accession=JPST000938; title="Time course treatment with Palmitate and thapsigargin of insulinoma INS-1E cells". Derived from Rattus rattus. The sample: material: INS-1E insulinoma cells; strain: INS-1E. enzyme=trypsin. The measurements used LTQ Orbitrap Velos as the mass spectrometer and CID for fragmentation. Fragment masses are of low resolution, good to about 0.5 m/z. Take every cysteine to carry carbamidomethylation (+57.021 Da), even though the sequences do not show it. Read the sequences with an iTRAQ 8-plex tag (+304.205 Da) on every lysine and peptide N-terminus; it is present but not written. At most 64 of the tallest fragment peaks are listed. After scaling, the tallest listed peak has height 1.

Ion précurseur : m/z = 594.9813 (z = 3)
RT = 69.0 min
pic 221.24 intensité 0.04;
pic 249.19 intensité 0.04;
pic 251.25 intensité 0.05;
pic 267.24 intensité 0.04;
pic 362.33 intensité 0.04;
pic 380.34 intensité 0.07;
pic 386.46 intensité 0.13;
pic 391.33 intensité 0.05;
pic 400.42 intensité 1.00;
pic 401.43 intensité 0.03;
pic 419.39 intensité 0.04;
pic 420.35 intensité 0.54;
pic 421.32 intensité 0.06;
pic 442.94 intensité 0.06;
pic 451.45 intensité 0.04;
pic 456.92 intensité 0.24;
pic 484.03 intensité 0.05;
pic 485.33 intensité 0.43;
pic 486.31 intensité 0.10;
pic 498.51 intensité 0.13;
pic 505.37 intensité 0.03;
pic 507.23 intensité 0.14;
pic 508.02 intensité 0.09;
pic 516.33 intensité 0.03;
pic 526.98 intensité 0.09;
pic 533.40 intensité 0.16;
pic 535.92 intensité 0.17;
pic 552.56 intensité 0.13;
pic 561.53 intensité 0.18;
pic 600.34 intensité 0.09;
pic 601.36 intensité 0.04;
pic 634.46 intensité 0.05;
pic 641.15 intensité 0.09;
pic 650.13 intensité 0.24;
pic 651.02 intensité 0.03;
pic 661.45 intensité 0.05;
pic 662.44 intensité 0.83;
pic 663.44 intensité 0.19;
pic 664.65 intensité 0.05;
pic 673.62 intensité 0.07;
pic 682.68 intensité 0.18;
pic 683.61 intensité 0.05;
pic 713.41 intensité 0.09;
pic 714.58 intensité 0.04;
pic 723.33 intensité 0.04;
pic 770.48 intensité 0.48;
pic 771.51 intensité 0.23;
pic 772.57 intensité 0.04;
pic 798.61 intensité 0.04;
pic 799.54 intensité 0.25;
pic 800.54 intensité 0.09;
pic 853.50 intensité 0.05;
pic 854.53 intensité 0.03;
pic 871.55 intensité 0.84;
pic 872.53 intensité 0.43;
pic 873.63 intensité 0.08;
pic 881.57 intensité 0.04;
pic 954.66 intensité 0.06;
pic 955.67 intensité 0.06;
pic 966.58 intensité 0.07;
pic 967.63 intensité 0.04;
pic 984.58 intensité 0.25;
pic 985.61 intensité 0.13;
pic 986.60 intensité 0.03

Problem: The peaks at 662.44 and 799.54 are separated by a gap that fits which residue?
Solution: For a gap of 137.10, the match is histidine (H), with residue mass 137.06.

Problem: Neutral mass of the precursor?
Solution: 1781.922 Da, obtained as 3 × (m/z − 1.00728).

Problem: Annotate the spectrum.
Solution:
485.33,y3 +FYR
600.34,y4 +D
713.41,y5 +L
770.48,y6 +G
871.55,y7 +T
984.58,y8 +L
561.53,y9++ +H
682.68,y11++ +IE
420.35,b1 +D
533.40,b2 +I
662.44,b3 +E
799.54,b4 +H
400.42,b4++
456.92,b5++ +L
507.23,b6++ +T
535.92,b7++ +G
650.13,b9++ +LD
853.50,y7-H2O
966.58,y8-H2O
552.56,y9-H2O++
498.51,b6-H2O++
526.98,b7-H2O++
641.15,b9-H2O++
505.37,a2
634.46,a3
421.32,b1 isotope
486.31,y3 isotope
601.36,y4 isotope
663.44,b3 isotope
714.58,y5 isotope
771.51,y6 isotope
800.54,b4 isotope
872.53,y7 isotope
967.63,y8-H2O isotope
985.61,y8 isotope

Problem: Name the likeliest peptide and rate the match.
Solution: DIEHLTGLDFYR
How sure: 99%

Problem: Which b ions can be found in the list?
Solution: b1, b2, b3, b4, b5, b6, b7 and b9.

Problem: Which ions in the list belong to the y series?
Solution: y3, y4, y5, y6, y7, y8, y9 and y11.

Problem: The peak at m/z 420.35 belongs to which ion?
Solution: At m/z 420.35 the ion is b1, which denotes the first residue (D), charge 1+.